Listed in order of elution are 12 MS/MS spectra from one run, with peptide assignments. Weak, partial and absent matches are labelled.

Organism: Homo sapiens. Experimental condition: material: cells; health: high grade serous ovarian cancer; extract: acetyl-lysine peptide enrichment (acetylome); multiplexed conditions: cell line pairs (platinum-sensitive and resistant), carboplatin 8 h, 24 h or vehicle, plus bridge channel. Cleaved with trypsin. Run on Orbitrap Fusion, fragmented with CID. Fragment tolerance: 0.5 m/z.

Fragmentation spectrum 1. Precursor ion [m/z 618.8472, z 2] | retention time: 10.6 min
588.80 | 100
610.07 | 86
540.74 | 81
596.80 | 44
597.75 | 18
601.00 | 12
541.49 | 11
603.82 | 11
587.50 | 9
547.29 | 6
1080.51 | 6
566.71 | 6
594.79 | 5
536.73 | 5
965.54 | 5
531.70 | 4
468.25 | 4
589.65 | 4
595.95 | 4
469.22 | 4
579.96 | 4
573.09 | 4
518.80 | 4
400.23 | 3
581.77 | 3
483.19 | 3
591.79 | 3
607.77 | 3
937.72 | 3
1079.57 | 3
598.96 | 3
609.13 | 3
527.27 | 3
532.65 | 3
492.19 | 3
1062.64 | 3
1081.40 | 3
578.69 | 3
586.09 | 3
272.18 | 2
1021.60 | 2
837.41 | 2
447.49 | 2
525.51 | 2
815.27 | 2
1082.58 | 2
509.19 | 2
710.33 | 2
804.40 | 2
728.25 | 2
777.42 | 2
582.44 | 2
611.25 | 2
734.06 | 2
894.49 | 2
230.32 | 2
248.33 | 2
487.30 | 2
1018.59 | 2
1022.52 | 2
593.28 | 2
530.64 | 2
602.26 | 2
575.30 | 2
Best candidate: unassigned
Measured neutral mass: 1235.680 Da

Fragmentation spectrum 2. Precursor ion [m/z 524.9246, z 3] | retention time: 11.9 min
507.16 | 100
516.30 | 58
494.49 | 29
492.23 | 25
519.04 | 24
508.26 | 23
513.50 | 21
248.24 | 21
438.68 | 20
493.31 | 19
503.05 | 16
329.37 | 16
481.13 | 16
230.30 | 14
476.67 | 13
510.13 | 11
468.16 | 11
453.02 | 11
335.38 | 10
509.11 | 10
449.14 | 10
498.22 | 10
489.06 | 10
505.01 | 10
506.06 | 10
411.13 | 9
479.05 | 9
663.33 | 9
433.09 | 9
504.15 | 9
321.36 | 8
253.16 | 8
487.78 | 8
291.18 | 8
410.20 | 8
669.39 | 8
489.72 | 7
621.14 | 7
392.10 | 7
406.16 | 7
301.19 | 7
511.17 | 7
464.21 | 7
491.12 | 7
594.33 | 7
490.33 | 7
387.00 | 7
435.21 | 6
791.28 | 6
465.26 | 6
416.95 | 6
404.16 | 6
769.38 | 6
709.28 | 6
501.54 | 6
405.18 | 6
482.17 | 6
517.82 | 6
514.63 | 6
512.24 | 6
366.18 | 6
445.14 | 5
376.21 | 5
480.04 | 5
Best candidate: [TMT6plex]-AAC[Carbamidomethyl]HLK[Acetyl]DGNC[Carbamidomethyl]R
Reliability: 0.55
Measured neutral mass: 1571.752 Da
Fragment assignments:
* 449.14 = y3
* 621.14 = y5
* 791.28 = y6
* 453.02 = y7^2
* 301.19 = b1
* 669.39 = b4
* 476.67 = b6^2
* 519.04 = precursor-H2O^3

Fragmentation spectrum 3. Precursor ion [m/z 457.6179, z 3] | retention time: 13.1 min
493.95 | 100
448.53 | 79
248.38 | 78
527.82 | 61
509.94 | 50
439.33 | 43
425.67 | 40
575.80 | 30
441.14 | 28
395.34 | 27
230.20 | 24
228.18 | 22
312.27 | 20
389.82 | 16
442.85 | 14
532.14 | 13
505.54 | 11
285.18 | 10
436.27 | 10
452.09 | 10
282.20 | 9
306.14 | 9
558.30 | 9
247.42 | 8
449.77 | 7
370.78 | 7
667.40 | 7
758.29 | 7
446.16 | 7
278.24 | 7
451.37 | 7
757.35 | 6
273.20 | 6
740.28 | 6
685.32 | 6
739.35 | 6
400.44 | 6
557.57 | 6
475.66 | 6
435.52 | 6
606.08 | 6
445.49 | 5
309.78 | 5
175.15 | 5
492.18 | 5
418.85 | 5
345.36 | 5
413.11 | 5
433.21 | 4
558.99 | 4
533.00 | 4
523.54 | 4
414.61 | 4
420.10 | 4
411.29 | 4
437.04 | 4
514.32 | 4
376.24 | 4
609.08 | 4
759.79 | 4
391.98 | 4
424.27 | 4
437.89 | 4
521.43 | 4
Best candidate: no confident match
Measured neutral mass: 1369.832 Da

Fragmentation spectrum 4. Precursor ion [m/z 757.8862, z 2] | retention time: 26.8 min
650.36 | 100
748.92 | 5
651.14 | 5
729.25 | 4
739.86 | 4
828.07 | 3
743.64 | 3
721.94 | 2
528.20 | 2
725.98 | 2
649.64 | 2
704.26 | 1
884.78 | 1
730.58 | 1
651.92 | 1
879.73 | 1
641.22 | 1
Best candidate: unidentified
Measured neutral mass: 1513.758 Da

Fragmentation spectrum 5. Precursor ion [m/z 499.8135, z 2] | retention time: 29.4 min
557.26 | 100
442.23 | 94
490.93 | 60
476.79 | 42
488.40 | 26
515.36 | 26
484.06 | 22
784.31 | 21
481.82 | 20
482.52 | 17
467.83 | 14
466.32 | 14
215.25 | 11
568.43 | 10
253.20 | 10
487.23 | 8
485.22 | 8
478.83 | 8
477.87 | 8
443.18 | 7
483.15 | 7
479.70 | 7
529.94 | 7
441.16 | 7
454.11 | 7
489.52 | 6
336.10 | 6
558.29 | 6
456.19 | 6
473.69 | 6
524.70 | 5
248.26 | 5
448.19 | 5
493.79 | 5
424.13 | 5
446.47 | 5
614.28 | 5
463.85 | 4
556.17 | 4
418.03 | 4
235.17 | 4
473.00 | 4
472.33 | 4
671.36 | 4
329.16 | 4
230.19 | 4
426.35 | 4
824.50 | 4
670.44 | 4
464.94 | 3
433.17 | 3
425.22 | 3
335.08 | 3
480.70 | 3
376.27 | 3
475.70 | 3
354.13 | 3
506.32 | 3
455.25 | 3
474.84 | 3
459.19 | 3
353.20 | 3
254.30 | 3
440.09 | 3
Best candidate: no peptide assigned
Measured neutral mass: 997.612 Da

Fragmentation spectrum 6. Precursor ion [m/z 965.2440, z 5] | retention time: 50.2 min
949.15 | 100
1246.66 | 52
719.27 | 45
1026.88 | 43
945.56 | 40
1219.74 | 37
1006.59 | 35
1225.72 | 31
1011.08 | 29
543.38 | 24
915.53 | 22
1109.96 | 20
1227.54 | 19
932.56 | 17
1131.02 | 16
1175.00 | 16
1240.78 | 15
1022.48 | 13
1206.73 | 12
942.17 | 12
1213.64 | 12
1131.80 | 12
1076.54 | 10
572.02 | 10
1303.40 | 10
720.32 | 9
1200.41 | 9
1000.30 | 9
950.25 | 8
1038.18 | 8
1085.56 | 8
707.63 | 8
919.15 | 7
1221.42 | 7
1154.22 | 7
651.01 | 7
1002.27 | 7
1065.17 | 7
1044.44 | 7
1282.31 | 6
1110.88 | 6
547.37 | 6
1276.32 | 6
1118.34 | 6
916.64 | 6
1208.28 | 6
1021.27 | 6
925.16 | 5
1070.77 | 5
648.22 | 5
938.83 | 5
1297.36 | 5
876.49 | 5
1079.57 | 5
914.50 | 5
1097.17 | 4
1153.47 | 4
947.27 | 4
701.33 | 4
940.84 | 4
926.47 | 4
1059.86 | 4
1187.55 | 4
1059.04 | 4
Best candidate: [TMT6plex]-DSESAPVK[Acetyl]GGTM[Oxidation]TDLDEQEDESMETTGK[TMT6plex]DEDENSTGNK[TMT6plex]
Reliability: 0.45
Competing matches: [TMT6plex]-DSESAPVK[Acetyl]GGTMTDLDEQEDESM[Oxidation]ETTGK[TMT6plex]DEDENSTGNK[TMT6plex] 0.45
The fragments leave the site open.
Measured neutral mass: 4821.184 Da
Fragment assignments for the first candidate:
* 1175.00 = y27^3
* 1227.54 = y29^3
* 1246.66 = y30^3
* 1303.40 = y31^3
* 719.27 = b5
* 915.53 = b7
* 1085.56 = b8
* 572.02 = b9^2
* 1011.08 = b17^2
* 1076.54 = y8-NH3
* 701.33 = b5-H2O
* 543.38 = b8^2 or b3-H2O
* 720.32 = b5 13C
* 916.64 = b7 13C

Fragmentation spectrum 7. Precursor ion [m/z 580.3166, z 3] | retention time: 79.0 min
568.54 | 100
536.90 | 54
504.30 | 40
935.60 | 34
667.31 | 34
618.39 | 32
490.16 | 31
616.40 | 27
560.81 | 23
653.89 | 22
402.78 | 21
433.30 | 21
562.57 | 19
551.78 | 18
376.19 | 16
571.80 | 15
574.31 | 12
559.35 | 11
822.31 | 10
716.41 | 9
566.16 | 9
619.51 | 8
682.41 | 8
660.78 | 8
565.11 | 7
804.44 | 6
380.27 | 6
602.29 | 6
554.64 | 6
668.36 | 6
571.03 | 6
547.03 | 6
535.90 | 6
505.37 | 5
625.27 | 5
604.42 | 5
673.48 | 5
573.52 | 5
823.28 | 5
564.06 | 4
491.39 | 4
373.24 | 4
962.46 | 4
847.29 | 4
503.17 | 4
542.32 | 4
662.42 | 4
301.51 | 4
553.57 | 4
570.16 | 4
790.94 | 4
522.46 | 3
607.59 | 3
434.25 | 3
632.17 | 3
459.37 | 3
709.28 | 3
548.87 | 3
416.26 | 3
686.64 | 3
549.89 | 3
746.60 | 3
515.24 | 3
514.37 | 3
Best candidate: no peptide assigned
Measured neutral mass: 1737.928 Da

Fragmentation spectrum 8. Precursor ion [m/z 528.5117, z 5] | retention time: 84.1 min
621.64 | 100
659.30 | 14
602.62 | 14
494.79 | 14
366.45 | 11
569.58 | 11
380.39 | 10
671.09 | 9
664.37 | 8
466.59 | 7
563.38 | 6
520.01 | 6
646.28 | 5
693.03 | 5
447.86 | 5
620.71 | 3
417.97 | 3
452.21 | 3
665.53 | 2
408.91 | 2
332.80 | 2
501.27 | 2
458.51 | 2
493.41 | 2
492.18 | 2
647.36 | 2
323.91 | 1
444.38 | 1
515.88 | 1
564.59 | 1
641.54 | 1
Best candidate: no confident match
Measured neutral mass: 2637.522 Da

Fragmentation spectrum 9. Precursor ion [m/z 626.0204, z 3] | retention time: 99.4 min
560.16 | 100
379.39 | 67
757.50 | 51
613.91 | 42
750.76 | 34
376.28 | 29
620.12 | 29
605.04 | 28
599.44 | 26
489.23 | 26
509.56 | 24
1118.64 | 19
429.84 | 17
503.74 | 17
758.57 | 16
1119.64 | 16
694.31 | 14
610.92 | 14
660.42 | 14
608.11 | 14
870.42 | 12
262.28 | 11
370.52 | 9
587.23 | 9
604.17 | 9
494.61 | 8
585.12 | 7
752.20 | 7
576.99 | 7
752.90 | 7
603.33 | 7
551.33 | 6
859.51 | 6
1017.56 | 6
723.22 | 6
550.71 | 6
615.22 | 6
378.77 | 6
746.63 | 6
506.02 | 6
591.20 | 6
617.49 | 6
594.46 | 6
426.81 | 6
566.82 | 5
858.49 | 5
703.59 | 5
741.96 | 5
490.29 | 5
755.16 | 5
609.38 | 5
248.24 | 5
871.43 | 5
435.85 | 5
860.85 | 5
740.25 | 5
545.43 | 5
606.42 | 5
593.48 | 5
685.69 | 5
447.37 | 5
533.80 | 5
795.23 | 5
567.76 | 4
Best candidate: [TMT6plex]-GTAYTFFTPGNLK[TMT6plex] as its M+1 isotope
Reliability: 0.90
Modifications: a TMT 6/10/11-plex tag on the N-terminus and a TMT 6/10/11-plex tag on K13; Monoisotopic mass: 1874.0344 Da; Measured neutral mass: 1875.039 Da (M+1 peak)
Fragment assignments:
* 376.28 = y1
* 489.23 = y2
* 603.33 = y3
* 660.42 = y4
* 757.50 = y5
* 379.39 = y5^2
* 858.49 = y6
* 429.84 = y6^2
* 503.74 = y7^2
* 576.99 = y8^2
* 870.42 = b6
* 435.85 = b6^2
* 1017.56 = b7
* 509.56 = b7^2
* 1118.64 = b8
* 560.16 = b8^2
* 694.31 = b11^2
* 750.76 = b12^2
* 599.44 = b9-H2O^2
* 490.29 = y2 13C
* 758.57 = y5 13C
* 871.43 = b6 13C
* 1119.64 = b8 13C

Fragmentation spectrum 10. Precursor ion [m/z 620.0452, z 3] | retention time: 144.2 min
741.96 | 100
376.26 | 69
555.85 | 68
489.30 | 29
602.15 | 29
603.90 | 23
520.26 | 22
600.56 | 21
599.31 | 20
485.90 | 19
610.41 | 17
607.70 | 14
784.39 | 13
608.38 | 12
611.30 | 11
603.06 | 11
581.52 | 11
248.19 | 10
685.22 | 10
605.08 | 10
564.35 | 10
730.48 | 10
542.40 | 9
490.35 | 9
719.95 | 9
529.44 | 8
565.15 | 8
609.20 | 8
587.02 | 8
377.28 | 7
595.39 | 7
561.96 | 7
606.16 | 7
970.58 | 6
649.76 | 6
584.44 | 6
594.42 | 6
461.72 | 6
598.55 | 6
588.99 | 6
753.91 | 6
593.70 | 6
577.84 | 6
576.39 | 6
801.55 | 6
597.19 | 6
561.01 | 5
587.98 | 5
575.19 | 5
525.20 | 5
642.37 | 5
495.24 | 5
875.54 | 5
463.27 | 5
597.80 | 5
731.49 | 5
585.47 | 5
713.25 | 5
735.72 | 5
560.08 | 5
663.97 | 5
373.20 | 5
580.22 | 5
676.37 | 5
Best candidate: [TMT6plex]-EALQLWSALQLK[TMT6plex]
Reliability: 0.95
Modifications: a TMT 6/10/11-plex tag on the N-terminus and a TMT 6/10/11-plex tag on K12; Monoisotopic mass: 1857.1130 Da; Error: +0.4 ppm; Measured neutral mass: 1857.114 Da
Fragment assignments:
* 376.26 = y1
* 489.30 = y2
* 730.48 = y4
* 801.55 = y5
* 594.42 = y8^2
* 784.39 = b5
* 970.58 = b6
* 485.90 = b6^2
* 685.22 = b10^2
* 741.96 = b11^2
* 599.31 = y3-H2O
* 520.26 = b7-H2O^2
* 555.85 = b8-H2O^2
* 377.28 = y1 13C
* 490.35 = y2 13C
* 731.49 = y4 13C

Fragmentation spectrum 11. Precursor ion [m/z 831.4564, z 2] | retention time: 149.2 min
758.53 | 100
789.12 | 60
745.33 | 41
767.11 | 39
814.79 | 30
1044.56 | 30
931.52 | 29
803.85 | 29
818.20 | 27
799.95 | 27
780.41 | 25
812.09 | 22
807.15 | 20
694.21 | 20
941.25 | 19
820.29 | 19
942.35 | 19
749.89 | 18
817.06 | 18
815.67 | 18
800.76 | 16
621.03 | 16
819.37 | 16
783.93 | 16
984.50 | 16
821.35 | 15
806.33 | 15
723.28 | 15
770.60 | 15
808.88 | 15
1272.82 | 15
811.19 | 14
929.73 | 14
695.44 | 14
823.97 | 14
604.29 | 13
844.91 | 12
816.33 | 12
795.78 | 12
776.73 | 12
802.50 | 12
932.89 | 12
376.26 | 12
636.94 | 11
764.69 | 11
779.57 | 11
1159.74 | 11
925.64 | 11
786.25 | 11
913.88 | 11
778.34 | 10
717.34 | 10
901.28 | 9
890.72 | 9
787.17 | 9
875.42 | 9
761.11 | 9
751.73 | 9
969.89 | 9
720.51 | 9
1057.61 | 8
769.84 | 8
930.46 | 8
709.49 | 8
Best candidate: none found
Measured neutral mass: 1660.898 Da

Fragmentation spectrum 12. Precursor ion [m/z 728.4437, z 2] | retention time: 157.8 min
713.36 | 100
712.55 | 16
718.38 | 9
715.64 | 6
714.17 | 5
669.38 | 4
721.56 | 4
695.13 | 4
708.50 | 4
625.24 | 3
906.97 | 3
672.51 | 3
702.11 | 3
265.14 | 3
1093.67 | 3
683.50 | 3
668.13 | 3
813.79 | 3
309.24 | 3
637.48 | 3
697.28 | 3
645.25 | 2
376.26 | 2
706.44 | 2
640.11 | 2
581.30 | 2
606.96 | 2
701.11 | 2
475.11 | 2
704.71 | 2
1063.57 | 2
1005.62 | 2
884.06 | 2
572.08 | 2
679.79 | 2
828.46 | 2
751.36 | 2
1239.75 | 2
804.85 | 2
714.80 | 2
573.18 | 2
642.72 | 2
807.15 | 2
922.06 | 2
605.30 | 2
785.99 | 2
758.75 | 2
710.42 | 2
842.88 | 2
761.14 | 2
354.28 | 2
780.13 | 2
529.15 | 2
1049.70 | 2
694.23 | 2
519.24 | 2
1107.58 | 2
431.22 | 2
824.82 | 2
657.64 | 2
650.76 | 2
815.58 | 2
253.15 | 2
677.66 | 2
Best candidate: no confident match
Measured neutral mass: 1454.873 Da